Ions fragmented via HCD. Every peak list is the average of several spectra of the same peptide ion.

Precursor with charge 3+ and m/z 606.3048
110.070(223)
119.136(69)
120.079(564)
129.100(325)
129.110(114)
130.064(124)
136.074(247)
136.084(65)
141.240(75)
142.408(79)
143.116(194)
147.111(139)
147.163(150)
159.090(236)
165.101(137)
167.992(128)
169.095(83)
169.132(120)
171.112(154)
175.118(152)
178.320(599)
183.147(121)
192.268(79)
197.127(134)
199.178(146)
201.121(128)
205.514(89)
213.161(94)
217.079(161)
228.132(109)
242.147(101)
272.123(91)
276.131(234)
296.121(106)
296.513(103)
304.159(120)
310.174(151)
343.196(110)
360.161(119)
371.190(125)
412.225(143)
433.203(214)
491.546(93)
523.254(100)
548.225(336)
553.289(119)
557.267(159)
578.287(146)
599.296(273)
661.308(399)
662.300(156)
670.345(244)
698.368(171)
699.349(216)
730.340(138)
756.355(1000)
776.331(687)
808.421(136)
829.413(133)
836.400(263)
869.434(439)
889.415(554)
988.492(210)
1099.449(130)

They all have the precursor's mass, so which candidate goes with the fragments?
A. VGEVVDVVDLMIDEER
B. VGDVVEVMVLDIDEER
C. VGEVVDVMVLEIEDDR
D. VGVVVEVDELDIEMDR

Selected: B, VGDVVEVMVLDIDEER.

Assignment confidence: 0.99
Labelled peaks:
175.12 y1 +R
304.16 y2 +E
433.20 y3 +E
548.23 y4 +D
661.31 y5 +I
776.33 y6 +D
889.42 y7 +L
988.49 y8 +V
272.12 b3 +VGD
371.19 b4 +V
599.30 b6 +VE
698.37 b7 +V
829.41 b8 +M
129.10 a2
343.20 a4
360.16 int(EVM)
129.11 R immonium